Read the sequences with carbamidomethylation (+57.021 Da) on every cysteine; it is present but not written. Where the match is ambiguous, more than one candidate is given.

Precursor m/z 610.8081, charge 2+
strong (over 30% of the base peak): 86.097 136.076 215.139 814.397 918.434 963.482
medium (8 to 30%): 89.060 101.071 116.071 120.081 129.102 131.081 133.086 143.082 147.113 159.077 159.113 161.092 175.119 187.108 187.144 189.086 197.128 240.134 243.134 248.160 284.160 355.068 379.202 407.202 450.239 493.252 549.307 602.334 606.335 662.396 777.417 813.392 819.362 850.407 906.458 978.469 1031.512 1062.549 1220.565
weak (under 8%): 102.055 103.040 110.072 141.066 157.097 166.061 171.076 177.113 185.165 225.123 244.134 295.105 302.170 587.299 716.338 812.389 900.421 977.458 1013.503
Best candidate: ASVGEDLVAMTK 0.99
Theoretical neutral mass: 1219.6118 Da
Error: -8.3 ppm
Bond coverage: 10 of 11
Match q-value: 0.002
Annotation: immonium L/I 86.097; immonium E 102.055; y(1)-H2O 129.102; a(2) 131.081; b(2)-H2O 141.066; y(1) 147.113; b(2) 159.077; b(3)-H2O 240.134; y(2) 248.160; y(3) 379.202; y(4) 450.239; y(5) 549.307; y(6) 662.396; y(7) 777.417; y(8) 906.458; y(9) 963.482; y(10) 1062.549

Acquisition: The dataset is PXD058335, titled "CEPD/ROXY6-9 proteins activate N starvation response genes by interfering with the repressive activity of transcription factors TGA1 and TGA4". Origin (species): Arabidopsis thaliana. Recorded for this sample: strain: Col-0; material: root; treatment: biotin 150 µM, 1 h; extract: streptavidin pull-down of biotinylated proteins. Proteins were proteolysed with trypsin. Data acquired on Q Exactive HF. Note that fragments of known charge are reported as if singly charged.